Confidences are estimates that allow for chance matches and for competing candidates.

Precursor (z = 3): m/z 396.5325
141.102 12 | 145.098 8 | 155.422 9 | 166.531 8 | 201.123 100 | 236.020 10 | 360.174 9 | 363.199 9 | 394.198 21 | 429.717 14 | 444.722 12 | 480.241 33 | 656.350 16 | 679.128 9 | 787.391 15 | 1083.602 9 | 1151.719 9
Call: DLATMKRHDT
Match confidence: 0.90
Modified residues: none
Bond coverage: 4 of 9
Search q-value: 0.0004
Protein's organism: Trichoplusia ni
Order taken from the database: D1-L2, K6-T10
Peak identities:
a_2: 201.123
y_6^2: 394.198
y_7^2: 444.722
y_8^2: 480.241
y_5: 656.350
y_6: 787.391

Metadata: The sample derives from Trichoplusia ni. Conditions of this sample: strain: High Five cells; material: purified recombinant human UBR4/KCMF1/CALM1 complex with copurified insect proteins; extract: HisTrap affinity and size-exclusion purification. enzyme=Asp-N. The spectra come from Orbitrap Exploris 480, and fragmentation was by HCD.